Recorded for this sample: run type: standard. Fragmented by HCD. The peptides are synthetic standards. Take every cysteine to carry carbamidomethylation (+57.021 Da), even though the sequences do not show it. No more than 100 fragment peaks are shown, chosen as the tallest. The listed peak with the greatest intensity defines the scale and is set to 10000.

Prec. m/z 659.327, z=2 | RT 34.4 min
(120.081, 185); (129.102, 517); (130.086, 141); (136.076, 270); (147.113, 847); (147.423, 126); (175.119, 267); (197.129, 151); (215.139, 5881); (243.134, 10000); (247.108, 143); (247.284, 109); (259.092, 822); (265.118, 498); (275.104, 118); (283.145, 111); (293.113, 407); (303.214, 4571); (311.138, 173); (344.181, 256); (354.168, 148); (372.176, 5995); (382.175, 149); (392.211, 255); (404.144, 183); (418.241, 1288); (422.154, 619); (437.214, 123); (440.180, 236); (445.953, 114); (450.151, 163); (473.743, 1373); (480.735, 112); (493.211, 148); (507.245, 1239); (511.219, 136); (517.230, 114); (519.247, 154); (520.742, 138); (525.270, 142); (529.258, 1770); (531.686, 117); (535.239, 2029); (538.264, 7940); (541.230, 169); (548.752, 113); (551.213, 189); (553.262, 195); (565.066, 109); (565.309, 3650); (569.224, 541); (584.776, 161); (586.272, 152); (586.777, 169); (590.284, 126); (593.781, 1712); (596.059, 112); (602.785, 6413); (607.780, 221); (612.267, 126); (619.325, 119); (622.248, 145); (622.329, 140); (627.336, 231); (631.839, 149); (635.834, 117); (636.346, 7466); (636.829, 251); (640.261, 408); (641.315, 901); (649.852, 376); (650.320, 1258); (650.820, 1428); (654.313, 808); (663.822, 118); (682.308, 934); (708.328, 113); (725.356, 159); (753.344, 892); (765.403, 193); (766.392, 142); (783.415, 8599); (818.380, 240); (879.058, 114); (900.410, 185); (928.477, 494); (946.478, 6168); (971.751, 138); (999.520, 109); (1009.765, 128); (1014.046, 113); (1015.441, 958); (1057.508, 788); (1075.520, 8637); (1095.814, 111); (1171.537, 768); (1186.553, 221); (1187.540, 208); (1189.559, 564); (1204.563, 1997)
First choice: IEEYFAFDRK
Chance of being right: 0.99
Mods: none; Chemical formula: C62H88N14O18; Backbone bonds with an ion: 9 of 9; Observed mass: 1316.639 Da; Stretches of unproven order: none
Marked peaks: 147.11 -> y1; 303.21 -> y2; 418.24 -> y3; 565.31 -> y4; 636.35 -> y5; 783.42 -> y6; 392.21 -> y6^2+; 946.48 -> y7; 473.74 -> y7^2+; 1075.52 -> y8; 538.26 -> y8^2+; 1204.56 -> y9; 602.79 -> y9^2+; 243.13 -> b2; 372.18 -> b3; 535.24 -> b4; 682.31 -> b5; 753.34 -> b6; 900.41 -> b7; 1015.44 -> b8; 1171.54 -> b9; 586.27 -> b9^2+; 129.10 -> y1-H2O; 130.09 -> y1-NH3; 619.33 -> y5-NH3; 765.40 -> y6-H2O; 766.39 -> y6-NH3; 1057.51 -> y8-H2O; 529.26 -> y8-H2O^2+; 1186.55 -> y9-H2O; 1187.54 -> y9-NH3; 593.78 -> y9-H2O^2+; 354.17 -> b3-H2O; 517.23 -> b4-H2O; 215.14 -> a2; 344.18 -> a3; 507.25 -> a4; 654.31 -> a5; 650.32 -> precursor-H2O^2+; 650.82 -> precursor-NH3^2+; 259.09 -> internal EE; 265.12 -> internal EY-CO; 275.10 -> internal EY-H2O; 283.15 -> internal YF-CO; 293.11 -> internal EY; 311.14 -> internal YF; 382.18 -> internal YFA; 404.14 -> internal EEY-H2O; 422.15 -> internal EEY; 440.18 -> internal EYF; 511.22 -> internal EYFA; 569.22 -> internal EEYF; 120.08 -> immonium F; 136.08 -> immonium Y; 586.78 -> b9^2+ 13C